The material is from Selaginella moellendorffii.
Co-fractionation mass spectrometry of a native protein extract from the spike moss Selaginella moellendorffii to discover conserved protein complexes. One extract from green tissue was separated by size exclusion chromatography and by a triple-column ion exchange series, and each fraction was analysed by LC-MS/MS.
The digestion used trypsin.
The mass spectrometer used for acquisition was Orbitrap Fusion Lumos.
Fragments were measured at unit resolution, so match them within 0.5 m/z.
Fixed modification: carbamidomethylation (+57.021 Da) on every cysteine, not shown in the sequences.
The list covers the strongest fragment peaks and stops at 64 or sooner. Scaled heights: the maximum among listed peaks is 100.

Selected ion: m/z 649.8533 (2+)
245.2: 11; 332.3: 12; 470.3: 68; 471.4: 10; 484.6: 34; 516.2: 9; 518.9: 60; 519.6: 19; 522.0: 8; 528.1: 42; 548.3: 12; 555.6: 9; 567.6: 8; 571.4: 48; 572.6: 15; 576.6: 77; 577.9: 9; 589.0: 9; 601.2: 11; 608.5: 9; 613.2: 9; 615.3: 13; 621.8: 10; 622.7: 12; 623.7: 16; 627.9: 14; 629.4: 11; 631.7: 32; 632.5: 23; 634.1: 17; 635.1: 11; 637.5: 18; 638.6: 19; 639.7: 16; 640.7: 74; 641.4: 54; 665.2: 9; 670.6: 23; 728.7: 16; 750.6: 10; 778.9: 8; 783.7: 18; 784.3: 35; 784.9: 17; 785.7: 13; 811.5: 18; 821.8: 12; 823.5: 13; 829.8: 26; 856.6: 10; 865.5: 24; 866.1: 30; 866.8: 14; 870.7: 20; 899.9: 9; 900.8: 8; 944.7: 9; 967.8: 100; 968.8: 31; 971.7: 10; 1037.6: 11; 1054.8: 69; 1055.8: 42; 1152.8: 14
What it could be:
- FPSPSLVTPPEK (99%)
PTMs: none; Chemical formula: C61H95N13O18; Matched intensity: 54%; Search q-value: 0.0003; Observed mass: 1297.692 Da; Residues the ladder does not order: P9-E11
Fragment assignments: 967.8 is y9; 576.6 is y11^2+; 640.7 is precursor-H2O^2+; 1054.8 is y10; 470.3 is y4; 571.4 is y5; 528.1 is y10^2+; 1055.8 is y10 iso1; 484.6 is y9^2+; 968.8 is y9 iso1; 829.8 is b8; 670.6 is y6; 870.7 is y8; 783.7 is y7; 811.5 is b8-H2O; 728.7 is b7; 572.6 is y5 iso1; 1152.8 is b11; 332.3 is b3; 629.4 is b6; 245.2 is b2; 471.4 is y4 iso1